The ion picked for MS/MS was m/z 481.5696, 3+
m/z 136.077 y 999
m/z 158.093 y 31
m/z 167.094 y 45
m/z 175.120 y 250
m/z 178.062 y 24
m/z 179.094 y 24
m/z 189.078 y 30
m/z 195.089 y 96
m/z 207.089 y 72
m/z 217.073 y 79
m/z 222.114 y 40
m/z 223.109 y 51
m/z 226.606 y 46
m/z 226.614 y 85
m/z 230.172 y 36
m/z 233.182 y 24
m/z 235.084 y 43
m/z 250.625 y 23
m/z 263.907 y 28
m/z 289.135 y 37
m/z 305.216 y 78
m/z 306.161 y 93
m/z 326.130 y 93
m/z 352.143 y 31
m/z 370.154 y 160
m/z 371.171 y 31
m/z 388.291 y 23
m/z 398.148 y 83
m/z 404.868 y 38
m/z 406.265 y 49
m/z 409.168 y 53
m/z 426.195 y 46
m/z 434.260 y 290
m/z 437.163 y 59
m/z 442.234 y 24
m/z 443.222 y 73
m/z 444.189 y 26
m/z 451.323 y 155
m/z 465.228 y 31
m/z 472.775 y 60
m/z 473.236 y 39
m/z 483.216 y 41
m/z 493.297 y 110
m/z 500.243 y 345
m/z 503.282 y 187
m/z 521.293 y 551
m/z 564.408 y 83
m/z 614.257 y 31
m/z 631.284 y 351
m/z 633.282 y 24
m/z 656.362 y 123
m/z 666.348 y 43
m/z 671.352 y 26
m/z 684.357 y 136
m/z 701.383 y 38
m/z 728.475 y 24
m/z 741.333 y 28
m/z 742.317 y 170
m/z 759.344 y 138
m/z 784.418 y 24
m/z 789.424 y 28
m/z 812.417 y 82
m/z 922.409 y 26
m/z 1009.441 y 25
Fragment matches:
175.120 → y1
306.161 → y2
443.222 → y3
222.114 → y3++
500.243 → y4
250.625 → y4++
631.284 → y5
759.344 → y6
922.409 → y7
1009.441 → y8
434.260 → b1
521.293 → b2
684.357 → b3
812.417 → b4
158.093 → y1-NH3
289.135 → y2-NH3
426.195 → y3-NH3
483.216 → y4-NH3
614.257 → y5-NH3
742.317 → y6-NH3
503.282 → b2-H2O
666.348 → b3-H2O
406.265 → a1
493.297 → a2
656.362 → a3
784.418 → a4
167.094 → int(GH-CO)
195.089 → int(GH)
326.130 → int(MGH)
136.077 → Imm-Y
305.216 → intact tag
Top candidate: (tmtpro)-ESYQMGHMR
Probability: 99%
Competing matches: none
Modifications: a TMTpro tag on the N-terminus
Molecular formula: C54[13C]7H96N16[15N]2O18S2
Precursor error: +7.1 ppm
Backbone bonds with an ion: 8 of 8
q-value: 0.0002
Protein match: Disintegrin and metalloproteinase domain-containing protein 10 (Adam10, O35598)
Location: 740-748
Organism: Mus musculus
Residues the ladder does not order: none

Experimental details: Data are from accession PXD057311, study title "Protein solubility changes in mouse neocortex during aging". In terms of species, the sample is from Mus musculus. Experimental condition: run type: fraction series; material: neocortex; fraction: basic pH fraction 54. Enzyme: trypsin. Acquired on Orbitrap Exploris 480 with HCD.